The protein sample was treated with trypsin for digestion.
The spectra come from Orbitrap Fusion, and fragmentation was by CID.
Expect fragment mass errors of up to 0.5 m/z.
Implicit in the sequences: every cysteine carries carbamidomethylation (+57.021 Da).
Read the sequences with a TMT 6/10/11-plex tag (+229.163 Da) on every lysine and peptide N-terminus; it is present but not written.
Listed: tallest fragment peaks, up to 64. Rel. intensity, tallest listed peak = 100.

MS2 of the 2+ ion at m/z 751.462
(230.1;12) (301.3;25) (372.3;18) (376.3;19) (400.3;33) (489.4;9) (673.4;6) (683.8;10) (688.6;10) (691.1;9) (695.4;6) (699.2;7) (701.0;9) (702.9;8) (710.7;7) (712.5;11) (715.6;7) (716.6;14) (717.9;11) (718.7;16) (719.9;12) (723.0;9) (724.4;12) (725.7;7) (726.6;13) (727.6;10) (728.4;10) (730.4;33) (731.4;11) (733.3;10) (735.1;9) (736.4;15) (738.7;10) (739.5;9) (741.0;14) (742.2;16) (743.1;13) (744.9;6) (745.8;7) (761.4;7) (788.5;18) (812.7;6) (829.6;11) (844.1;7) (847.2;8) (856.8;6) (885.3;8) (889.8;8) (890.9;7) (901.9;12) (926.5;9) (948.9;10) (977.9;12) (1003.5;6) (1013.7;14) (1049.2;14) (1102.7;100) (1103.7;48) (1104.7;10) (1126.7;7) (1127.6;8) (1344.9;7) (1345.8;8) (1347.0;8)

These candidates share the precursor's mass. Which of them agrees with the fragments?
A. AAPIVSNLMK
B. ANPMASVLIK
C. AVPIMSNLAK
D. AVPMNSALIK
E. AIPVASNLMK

The peptide is AVPMNSALIK (D). Per candidate, the matched b and y ions number 4 for A, 7 for B, 7 for C, 10 for D and 3 for E.

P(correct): 0.99
Peaks accounted for:
ion	m/z
b1	301.3
a2	372.3
y1	376.3
b2	400.3
y2	489.4
y4	673.4
b5-H2O	724.4
b6	829.6
b8	1013.7
y8	1102.7
y8 13C	1103.7
b9	1126.7